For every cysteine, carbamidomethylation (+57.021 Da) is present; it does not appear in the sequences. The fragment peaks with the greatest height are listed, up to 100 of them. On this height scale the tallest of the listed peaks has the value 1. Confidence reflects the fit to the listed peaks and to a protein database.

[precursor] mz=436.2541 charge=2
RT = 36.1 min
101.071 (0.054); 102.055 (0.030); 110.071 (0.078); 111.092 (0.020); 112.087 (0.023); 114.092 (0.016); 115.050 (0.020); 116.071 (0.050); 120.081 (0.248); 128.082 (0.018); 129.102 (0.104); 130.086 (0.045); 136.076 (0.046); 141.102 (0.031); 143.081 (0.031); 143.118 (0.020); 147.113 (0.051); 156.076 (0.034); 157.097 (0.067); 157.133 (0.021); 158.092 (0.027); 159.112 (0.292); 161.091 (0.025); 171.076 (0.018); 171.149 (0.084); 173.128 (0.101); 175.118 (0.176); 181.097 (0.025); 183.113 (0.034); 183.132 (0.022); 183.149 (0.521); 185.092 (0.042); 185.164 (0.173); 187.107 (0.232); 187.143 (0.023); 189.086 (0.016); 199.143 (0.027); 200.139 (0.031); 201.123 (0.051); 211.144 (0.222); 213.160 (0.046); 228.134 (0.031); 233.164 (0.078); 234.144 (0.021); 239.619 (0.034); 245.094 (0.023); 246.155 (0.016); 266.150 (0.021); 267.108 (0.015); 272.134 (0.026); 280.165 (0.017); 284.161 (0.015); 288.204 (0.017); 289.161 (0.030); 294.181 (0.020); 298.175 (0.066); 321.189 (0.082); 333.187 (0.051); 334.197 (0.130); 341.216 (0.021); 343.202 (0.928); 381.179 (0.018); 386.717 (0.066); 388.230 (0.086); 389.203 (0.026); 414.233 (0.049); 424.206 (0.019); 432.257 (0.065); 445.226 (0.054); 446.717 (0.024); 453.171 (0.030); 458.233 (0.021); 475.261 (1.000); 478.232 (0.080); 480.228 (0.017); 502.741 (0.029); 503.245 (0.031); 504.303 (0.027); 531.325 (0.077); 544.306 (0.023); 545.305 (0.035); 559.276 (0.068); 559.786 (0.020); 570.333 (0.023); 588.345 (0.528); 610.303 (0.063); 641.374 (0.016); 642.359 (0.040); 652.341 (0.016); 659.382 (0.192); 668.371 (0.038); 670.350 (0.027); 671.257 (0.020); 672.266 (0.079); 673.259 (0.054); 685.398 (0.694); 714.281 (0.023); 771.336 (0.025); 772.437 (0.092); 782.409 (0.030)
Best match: VSPLSVNR
Confidence: high
Close rivals: none found
Chemical formula: C37H66N12O12 | Error: +1.5 ppm | Explained intensity: 65% | Bonds covered: 7 of 7 | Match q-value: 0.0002 | Taxon: Marchantia polymorpha | Observed mass: 870.494 Da | Order taken from the database: none
Ion assignments: 112.09 is imm R-NH3 | 157.10 is int(SP-CO) | 158.09 is y(1)-NH3 | 159.11 is a(2) | 173.13 is int(LS-CO) | 175.12 is y(1) | 183.11 is int(LS-H2O) | 183.15 is int(PL-CO) | 185.09 is int(SP) | 187.11 is b(2) | 201.12 is int(LS) | 211.14 is int(PL) | 266.15 is b(3)-H2O | 272.13 is y(2)-NH3 | 280.17 is int(SPL-H2O) | 284.16 is b(3) | 289.16 is y(2) | 298.18 is int(SPL) | 334.20 is y(6)-H2O++ | 343.20 is y(6)++ | 386.72 is y(7)++ | 388.23 is y(3) | 414.23 is int(LSVN) | 458.23 is y(4)-NH3 | 475.26 is y(4) | 570.33 is y(5)-H2O | 588.35 is y(5) | 668.37 is y(6)-NH3 | 685.40 is y(6) | 772.44 is y(7)

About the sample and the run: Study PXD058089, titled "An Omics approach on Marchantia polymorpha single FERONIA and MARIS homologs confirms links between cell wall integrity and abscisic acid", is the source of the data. Sample: Marchantia polymorpha. Proteins were cut into peptides with trypsin. Instrument and fragmentation method: Q Exactive Plus, HCD.